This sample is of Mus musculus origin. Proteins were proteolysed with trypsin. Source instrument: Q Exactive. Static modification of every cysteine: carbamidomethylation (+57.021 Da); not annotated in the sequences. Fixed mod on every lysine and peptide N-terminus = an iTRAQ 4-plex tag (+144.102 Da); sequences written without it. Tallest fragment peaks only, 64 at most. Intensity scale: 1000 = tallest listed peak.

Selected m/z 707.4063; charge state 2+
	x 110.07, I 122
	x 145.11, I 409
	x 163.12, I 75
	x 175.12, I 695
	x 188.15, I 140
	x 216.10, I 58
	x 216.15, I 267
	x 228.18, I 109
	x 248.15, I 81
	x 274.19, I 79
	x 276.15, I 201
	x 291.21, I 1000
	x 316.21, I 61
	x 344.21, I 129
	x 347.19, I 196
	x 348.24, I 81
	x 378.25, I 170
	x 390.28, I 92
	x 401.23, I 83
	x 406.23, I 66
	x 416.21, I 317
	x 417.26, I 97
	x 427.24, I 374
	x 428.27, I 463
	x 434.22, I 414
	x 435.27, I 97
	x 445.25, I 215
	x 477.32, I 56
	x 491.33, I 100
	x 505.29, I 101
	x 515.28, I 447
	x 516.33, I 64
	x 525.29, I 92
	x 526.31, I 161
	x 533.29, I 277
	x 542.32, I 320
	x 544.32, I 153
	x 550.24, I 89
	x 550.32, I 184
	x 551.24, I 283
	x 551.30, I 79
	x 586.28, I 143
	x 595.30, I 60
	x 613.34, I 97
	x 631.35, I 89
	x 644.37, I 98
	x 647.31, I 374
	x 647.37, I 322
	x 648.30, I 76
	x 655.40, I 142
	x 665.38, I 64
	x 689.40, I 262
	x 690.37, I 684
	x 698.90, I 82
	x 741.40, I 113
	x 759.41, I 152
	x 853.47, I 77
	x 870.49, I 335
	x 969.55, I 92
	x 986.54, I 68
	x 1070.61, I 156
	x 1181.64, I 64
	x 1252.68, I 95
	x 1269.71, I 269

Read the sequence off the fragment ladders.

The precursor appears at m/z 707.4063 with charge 2+; its neutral mass is 1412.798 Da.

Starting from water plus a proton (19.018), the y series reads from the C-terminus:
y1 291.21: +272.19 = K(+144.10)
y2 428.27: +137.06 = H
y3 542.32: +114.05 = N
y4 655.40: +113.08 = L/I
y6 870.49: +215.09 = maybe N + T, or Q + S; order not shown
y7 969.55: +99.06 = V
y8 1070.61: +101.06 = T
From the final y ion to the full peptide (MH+): 343.20 = maybe A + Q, after taking off the terminal +144.10; order not shown

b ladder (N-terminus first), start = proton (1.007):
b1 216.15: +215.14 = A with the terminal +144.10
b2 344.21: +128.06 = Q
b3 445.25: +101.04 = T
b4 544.32: +99.07 = V
b5 631.35: +87.03 = S
b6 759.41: +128.06 = Q
b8 986.54: +227.13 = maybe A + R, or L/I + N, or Q + V; order not shown
From the final b ion to the whole peptide (MH+ minus water): 409.25 = maybe H + K(+144.10); order not shown

Peptide matched to the spectrum: AQTVSQINHK, computed mass 1412.798 Da. The mass differences alone cannot distinguish L from I.

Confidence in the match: 99%
Matched peaks: 291.21 y1, 428.27 y2, 542.32 y3, 655.40 y4, 870.49 y6, 969.55 y7, 1070.61 y8, 216.15 b1, 344.21 b2, 445.25 b3, 544.32 b4, 631.35 b5, 759.41 b6, 986.54 b8, 274.19 y1-NH3, 525.29 y3-NH3, 853.47 y6-NH3, 1181.64 y9-NH3, 427.24 b3-H2O, 526.31 b4-H2O, 613.34 b5-H2O, 741.40 b6-H2O, 188.15 a1, 316.21 a2, 417.26 a3, 516.33 a4, 698.90 parent-NH3²⁺, 216.10 int(SQ), 110.07 immonium H, 145.11 cleaved tag